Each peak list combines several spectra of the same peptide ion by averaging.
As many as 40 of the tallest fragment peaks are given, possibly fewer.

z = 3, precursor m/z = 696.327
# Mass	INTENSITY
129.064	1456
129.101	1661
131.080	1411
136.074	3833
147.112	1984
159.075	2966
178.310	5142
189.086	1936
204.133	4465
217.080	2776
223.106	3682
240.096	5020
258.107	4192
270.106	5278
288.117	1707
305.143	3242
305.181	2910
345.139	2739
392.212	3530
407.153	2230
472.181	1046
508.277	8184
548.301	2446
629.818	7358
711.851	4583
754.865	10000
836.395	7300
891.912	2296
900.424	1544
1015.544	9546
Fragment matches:
| m/z | ion |
|---|---|
| 129.064 | internal-GA |
| 129.101 | y1-H2O |
| 131.080 | a2 |
| 136.074 | imm Y |
| 147.112 | y1 |
| 159.075 | b2 |
| 189.086 | internal-ST |
| 204.133 | y2 |
| 217.080 | internal-SE |
| 240.096 | internal-EQ-H2O |
| 258.107 | internal-EQ |
| 270.106 | b3-H2O |
| 288.117 | b3 |
| 305.181 | y3 |
| 345.139 | internal-SEQ |
| 392.212 | y4 |
| 407.153 | internal-YGAD |
| 508.277 | y10++ |
| 548.301 | y6 |
| 629.818 | y13++ |
| 754.865 | y15++ |
| 836.395 | y16++ |
| 900.424 | y17++ |
| 1015.544 | y10 |
Top hit: ASEQYSYGADPVRDGVSTGK [99%]
PTMs: none; Bond coverage: 11 of 19; Protein match: Coupling protein TraD (traD, P09130); Protein positions: 505-524; Species: Escherichia coli; Stretches of unproven order: A1-S2, S6-Y7, G8-D10, P11-D14, G15-V16

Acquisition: The sample was obtained from Escherichia coli. Acquired with HCD fragmentation.